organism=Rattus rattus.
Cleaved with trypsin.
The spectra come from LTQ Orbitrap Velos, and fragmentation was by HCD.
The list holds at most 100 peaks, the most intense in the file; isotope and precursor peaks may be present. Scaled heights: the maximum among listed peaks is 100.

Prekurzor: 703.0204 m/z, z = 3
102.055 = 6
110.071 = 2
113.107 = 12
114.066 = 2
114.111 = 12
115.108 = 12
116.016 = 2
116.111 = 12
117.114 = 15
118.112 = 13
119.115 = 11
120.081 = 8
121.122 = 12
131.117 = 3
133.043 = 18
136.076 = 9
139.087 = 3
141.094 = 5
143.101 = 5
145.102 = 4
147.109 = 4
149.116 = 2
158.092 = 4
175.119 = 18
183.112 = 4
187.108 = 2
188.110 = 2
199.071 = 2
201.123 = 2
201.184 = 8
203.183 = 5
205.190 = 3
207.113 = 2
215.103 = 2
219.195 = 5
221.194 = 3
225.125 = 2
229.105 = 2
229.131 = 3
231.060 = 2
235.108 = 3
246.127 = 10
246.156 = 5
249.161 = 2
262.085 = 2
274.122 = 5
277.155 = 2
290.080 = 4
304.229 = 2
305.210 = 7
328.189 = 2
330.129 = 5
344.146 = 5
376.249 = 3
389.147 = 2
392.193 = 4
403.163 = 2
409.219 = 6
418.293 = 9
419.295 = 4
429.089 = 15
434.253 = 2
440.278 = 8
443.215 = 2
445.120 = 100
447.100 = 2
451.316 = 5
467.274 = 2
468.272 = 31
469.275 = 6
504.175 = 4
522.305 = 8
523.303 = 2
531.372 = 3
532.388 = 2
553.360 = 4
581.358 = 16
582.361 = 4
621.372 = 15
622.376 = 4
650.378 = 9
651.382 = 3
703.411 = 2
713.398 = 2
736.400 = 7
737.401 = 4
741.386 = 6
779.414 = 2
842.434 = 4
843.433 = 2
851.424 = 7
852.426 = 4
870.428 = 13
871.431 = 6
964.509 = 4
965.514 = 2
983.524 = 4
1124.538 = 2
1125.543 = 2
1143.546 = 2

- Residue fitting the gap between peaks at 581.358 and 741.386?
  Measured gap 160.028 versus residue mass 160.031: a match to cysteine (C) with carbamidomethylation.

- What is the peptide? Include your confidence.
  [+304.2054]-YLC[+57.0215]ELC[+57.0215]LDDVLYAR, near certain

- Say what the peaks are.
  y1 +R at 175.119; y2 +A at 246.156; y3 +Y at 409.219; y4 +L at 522.305; y5 +V at 621.372; y6 +D at 736.400; y7 +D at 851.424; y8 +L at 964.509; y9 +C[+57.0215] at 1124.538; b1 +[+304.2054]-Y at 468.272; b2 +L at 581.358; b3 +C[+57.0215] at 741.386; b4 +E at 870.428; b5 +L at 983.524; b6 +C[+57.0215] at 1143.546; y1-17 at 158.092; y2-17 at 229.131; y3-17 at 392.193; b6-18 at 1125.543; a1 at 440.278; a2 at 553.360; a3 at 713.398; a4 at 842.434; DVL internal at 328.189; DDV internal at 330.129; LDD internal at 344.146; C[+57.0215]LD internal at 389.147; LC[+57.0215]E internal at 403.163; LDDV internal at 443.215; C[+57.0215]LDD internal at 504.175; immonium E at 102.055; immonium C(cam) at 133.043; immonium Y at 136.076; intact tag at 305.210; reporter at 113.107; reporter at 114.111; reporter at 115.108; reporter at 116.111; reporter at 117.114; reporter at 118.112; reporter at 119.115; reporter at 121.122; b1 iso1 at 469.275; y4 iso1 at 523.303; b2 iso1 at 582.361; y5 iso1 at 622.376; y6 iso1 at 737.401; a4 iso1 at 843.433; y7 iso1 at 852.426; b4 iso1 at 871.431; y8 iso1 at 965.514

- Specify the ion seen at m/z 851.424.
  It is y7 at m/z 851.424: the last 7 residues (DDVLYAR), charge 1+.

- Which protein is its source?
  Disabled homolog 2-interacting protein (Dab2ip, Q6P730, Rattus norvegicus), residues 38 to 51.

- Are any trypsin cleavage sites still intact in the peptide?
  There are none.